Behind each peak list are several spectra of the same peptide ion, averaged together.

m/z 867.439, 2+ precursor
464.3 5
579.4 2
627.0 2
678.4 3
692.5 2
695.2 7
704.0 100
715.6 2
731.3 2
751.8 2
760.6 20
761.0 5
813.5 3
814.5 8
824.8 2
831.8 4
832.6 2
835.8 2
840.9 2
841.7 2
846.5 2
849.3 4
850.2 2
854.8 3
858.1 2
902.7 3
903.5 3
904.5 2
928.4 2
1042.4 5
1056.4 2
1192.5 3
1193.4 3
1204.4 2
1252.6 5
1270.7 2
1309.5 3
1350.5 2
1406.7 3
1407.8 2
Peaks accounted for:
678.4: y6
928.4: y8 +SY
1042.4: y9 +N
1309.5: y12 +GPI
1406.7: y13 +P
704.0: y13 2+
760.6: y14 2+ +L
1270.7: b12
1407.8: y13 13C
Peptide call: VDLPGPINSYTISSDR (99%)
Modifications: none | Chemical formula: C75H120N20O27 | Share of listed intensity explained: 61% | Bonds covered: 7 of 15 | From protein: Uncharacterized protein C12G12.09 (SPAC12G12.09, Q09872) | Position in protein: 398-413 | Species: Schizosaccharomyces pombe

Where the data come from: organism=Schizosaccharomyces pombe. Fragmentation was done with CID. Low-resolution MS/MS; allow 0.5 m/z on fragment masses.